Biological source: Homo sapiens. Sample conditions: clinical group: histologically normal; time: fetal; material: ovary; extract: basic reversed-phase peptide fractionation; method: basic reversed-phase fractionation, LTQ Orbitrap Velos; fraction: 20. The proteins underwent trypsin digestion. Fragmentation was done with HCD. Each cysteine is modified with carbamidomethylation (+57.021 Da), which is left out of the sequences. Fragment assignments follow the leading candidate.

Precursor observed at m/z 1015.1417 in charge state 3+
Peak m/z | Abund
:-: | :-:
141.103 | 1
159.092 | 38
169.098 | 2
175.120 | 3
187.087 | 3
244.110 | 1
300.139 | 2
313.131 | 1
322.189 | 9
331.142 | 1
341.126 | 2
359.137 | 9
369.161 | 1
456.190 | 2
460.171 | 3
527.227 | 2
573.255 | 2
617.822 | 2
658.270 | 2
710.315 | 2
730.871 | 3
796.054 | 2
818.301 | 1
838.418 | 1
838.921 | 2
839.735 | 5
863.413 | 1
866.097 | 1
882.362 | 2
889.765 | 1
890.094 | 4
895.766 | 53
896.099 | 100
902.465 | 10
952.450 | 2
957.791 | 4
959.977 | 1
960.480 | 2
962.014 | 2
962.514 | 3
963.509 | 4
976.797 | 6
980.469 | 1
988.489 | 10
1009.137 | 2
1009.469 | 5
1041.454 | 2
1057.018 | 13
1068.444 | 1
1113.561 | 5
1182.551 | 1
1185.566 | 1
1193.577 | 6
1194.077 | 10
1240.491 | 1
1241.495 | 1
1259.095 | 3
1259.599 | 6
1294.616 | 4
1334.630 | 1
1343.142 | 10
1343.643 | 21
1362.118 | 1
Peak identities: imm. W = 159.092; y1 = 175.120; internal PAM = 300.139; y2 = 322.189; a3 = 331.142; b3-18 = 341.126; b3 = 359.137; b4 = 456.190; internal PAMC = 460.171; b5 = 527.227; internal PAMCI = 573.255; y9^2 = 617.822; b6 = 658.270; internal PAMCIH = 710.315; y11^2 = 730.871; b7 = 818.301; y13^2 = 838.418; y13^2 iso1 = 838.921; y22^3 = 895.766; y22^3 iso1 = 896.099; y14^2 = 902.465; y23^3 = 957.791; y15^2 = 959.977; y15^2 iso1 = 960.480; y7 = 963.509; y24^3 = 976.797; y16^2 = 988.489; p-18^3 = 1009.137; p-17^3 = 1009.469; y17^2 = 1057.018; b9 = 1068.444; y18^2 = 1113.561; y19^2 = 1193.577; y19^2 iso1 = 1194.077; b11 = 1240.491; b11 iso1 = 1241.495; y20^2 = 1259.095; y20^2 iso1 = 1259.599; y21^2 = 1294.616; y22-17^2 = 1334.630; y22^2 = 1343.142; y22^2 iso1 = 1343.643
Candidates, best first:
1. DGWPAMCIHGDKSQPERDWVLNEFR: 99%
Chemical formula: C133H195N39O40S2
Theoretical neutral mass: 3042.3865 Da
Backbone bonds with an ion: 17 of 24
Observed mass: 3042.403 Da